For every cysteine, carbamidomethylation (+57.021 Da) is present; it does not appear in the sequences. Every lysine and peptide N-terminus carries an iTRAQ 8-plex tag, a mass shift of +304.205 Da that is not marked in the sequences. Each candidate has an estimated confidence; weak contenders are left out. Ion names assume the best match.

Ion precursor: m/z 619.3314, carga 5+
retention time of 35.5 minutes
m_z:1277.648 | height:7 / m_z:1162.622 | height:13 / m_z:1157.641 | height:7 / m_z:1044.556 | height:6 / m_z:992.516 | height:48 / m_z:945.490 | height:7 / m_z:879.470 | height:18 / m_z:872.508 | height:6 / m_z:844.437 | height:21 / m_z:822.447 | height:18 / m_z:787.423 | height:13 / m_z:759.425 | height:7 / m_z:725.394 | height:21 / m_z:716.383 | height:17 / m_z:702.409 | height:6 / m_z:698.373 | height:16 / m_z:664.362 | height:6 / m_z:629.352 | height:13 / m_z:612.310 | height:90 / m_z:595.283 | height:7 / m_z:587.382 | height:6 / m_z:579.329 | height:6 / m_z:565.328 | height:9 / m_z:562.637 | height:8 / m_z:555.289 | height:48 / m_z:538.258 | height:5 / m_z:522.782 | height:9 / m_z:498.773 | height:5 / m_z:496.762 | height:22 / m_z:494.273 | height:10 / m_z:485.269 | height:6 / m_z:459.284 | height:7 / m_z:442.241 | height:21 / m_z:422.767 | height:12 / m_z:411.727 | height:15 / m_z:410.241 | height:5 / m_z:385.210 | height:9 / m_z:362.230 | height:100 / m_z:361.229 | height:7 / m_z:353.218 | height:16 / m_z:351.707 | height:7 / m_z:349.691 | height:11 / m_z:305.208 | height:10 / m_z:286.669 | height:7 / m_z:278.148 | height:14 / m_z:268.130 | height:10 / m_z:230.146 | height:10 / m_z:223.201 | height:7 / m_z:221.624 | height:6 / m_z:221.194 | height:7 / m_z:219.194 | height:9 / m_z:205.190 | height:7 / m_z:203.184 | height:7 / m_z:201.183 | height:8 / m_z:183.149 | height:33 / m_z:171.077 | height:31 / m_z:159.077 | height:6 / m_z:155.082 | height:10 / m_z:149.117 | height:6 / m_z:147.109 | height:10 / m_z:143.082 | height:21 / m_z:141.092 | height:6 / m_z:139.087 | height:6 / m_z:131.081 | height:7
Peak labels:
y4 442.24
y4++ 221.62
y5 555.29
y5++ 278.15
y6 612.31
y7 725.39
y8 822.45
y8++ 411.73
y9 879.47
y10 992.52
y10++ 496.76
y12 1162.62
b1 362.23
b2 459.28
b4 629.35
b5 716.38
b6 787.42
b8 945.49
y5-NH3 538.26
y6-NH3 595.28
b5-H2O 698.37
a6 759.43
int. SA-CO 131.08
int. P(+15.99)G-CO 143.08
int. PG 155.08
int. SA 159.08
int. P(+15.99)G 171.08
int. PP(+15.99)G 268.13
int. PGK 587.38
int. PGKD 702.41
int. PGKDGL 872.51
Proposed peptides:
  GPP(+15.99)GSAGTPGKDGLNGLP(+15.99)GPIGP(+15.99)P(+15.99)GPR (confidence 65%)
  none of these (confidence 35%)

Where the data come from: The sample originates from Capra hircus. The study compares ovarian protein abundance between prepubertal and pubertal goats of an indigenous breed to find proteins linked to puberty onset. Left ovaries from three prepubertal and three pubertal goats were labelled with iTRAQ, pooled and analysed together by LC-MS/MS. Sample details: strain: Anhui white goat; material: ovary; itraq mix: prepubertal and pubertal ovaries. Proteolysis was carried out with trypsin. Spectrometer: Q Exactive HF.